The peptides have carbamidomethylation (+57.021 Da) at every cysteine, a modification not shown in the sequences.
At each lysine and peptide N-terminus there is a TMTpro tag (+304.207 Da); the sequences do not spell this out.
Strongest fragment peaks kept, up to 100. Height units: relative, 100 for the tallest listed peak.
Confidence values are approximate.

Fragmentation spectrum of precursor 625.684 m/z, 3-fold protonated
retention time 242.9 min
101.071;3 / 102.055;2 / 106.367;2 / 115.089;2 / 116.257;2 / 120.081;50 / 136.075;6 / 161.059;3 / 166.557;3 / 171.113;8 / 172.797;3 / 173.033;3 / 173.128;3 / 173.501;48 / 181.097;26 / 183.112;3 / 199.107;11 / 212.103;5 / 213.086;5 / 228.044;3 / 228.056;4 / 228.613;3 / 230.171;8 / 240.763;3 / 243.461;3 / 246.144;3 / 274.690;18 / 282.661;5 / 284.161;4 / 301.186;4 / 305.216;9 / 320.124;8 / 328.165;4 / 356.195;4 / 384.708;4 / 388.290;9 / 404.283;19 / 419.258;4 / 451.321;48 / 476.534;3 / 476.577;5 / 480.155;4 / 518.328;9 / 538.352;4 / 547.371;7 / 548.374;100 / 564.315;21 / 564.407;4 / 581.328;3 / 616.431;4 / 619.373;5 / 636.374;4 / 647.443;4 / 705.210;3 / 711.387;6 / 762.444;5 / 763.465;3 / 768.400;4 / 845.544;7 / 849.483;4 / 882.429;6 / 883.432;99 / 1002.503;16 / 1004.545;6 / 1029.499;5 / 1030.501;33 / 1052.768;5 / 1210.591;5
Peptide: VCFGDFPTVPK, 0.99
Chemical formula: C75[13C]14H137N15[15N]4O22S | Calculated mass: 1874.0257 Da | Source protein: Zinc phosphodiesterase ELAC protein 2 (Elac2, Q80Y81) | Protein positions: 748-758 | Measured neutral mass: 1874.030 Da | Residues whose order the peaks leave open: P7-T8
Peak assignments: y1 = 451.32 | y2 = 548.37 | y2++ = 274.69 | y3 = 647.44 | y5 = 845.54 | b1 = 404.28 | b2 = 564.32 | b3 = 711.39 | b4 = 768.40 | b5 = 883.43 | b6 = 1030.50 | b8-H2O = 1210.59 | a6 = 1002.50 | int. PT-CO = 171.11 | int. PT-H2O = 181.10 | int. PT = 199.11 | int. FGD = 320.12 | int. CFGD = 480.16 | immonium F = 120.08 | whole tag = 305.22

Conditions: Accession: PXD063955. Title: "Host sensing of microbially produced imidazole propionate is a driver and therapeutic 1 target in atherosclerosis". Taxon: Mus musculus. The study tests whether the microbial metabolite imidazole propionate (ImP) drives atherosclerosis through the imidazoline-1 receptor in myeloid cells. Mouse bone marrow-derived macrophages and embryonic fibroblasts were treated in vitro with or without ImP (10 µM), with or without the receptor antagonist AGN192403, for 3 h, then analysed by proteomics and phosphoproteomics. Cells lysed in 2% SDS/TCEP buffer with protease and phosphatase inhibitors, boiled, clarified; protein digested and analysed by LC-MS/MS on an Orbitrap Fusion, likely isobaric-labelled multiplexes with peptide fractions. Proteins were cut into peptides with trypsin. Measured on Orbitrap Fusion (HCD).